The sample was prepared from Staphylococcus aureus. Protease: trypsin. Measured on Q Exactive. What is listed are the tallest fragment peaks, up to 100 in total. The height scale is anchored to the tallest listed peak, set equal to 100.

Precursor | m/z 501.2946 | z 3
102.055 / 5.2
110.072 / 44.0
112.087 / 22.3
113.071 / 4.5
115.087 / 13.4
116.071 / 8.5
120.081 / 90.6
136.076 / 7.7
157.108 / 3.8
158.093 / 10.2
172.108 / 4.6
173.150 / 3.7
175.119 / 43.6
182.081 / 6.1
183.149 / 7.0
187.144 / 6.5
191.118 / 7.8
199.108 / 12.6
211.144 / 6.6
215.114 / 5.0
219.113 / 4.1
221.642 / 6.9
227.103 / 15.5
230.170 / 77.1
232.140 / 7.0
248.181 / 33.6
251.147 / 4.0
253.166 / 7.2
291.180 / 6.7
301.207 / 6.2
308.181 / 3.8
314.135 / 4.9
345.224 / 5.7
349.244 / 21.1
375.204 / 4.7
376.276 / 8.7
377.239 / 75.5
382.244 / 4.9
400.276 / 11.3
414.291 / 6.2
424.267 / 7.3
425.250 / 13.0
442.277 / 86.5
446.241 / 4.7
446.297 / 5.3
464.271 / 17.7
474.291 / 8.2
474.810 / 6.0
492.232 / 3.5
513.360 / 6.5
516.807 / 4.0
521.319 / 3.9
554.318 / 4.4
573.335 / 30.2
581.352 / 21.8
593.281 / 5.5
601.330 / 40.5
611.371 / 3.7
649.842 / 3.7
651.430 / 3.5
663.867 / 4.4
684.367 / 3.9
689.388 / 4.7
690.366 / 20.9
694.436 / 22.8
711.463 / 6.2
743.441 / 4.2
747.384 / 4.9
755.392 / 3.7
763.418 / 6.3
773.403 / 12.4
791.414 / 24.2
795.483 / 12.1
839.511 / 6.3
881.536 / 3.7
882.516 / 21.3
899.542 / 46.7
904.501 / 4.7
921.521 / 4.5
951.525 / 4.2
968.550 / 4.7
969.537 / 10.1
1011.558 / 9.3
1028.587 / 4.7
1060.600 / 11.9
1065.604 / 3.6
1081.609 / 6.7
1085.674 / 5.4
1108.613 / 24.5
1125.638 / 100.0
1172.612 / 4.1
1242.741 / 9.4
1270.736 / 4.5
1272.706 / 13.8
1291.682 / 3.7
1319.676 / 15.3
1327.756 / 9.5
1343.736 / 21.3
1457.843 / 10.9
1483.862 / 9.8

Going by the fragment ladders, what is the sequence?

In neutral form, the 3+ precursor at m/z 501.2946 has a mass of 1500.862 Da.

The y-ion series, read from the C-terminus, with a start of 19.018 (water plus a proton):
y1 175.119: +156.101 = R
y2 232.140: +57.021 = G
y3 345.224: +113.084 = L/I
y4 442.277: +97.053 = P
y6 711.463: +269.186 = possibly L/I + R (order not shown)
y8 899.542: +188.079 = possibly G + M, or S + T (order not shown)
y9 1028.587: +129.045 = E
y10 1125.638: +97.051 = P
Subtract the last y ion from the whole peptide (MH+): 376.23 = F with the terminal +229.16

Here is the b series, read from the N-terminus and starting from a proton (1.007):
b1 377.239: +376.232 = F with the terminal +229.16
b2 474.291: +97.052 = P
b4 690.366: +216.075 = possibly D + T, or E + S (order not shown)
b5 791.414: +101.048 = T
b6 904.501: +113.087 = L/I
b7 1060.600: +156.099 = R
b9 1270.736: +210.136 = possibly L/I + P (order not shown)
b10 1327.756: +57.020 = G
From the final b ion to the whole peptide (MH+ minus water): 156.10 = R

Given the precursor mass, the b ion at 690.366 and the y ion at 899.542 break bonds that are 87.03 apart: S

For the matched peptide, [+229.1629]-FPESTLRPLGR, the calculated mass is 1500.862 Da. Telling L from I takes more than these masses.

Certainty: almost certain
Annotated peaks:
102.055: immonium E
112.087: immonium R-NH3
120.081: immonium F
157.108: y1-H2O
158.093: y1-NH3
175.119: y1
183.149: int(PL-CO)
199.108: int(PE-CO)
211.144: int(PL)
215.114: y2-NH3
221.642: y4^2
227.103: int(PE)
230.170: tag ion
232.140: y2
291.180: y5-NH3^2
314.135: int(PES)
345.224: y3
349.244: a1
377.239: b1
424.267: y4-H2O
425.250: y4-NH3
442.277: y4
446.297: a2
474.291: b2
554.318: y10-H2O^2
581.352: y5-NH3
684.367: int(PESTLR)
690.366: b4
694.436: y6-NH3
711.463: y6
763.418: a5
773.403: b5-H2O
791.414: b5
795.483: y7-NH3
881.536: y8-H2O
882.516: y8-NH3
899.542: y8
904.501: b6
1011.558: y9-NH3
1028.587: y9
1060.600: b7
1108.613: y10-NH3
1125.638: y10
1242.741: a9
1270.736: b9
1327.756: b10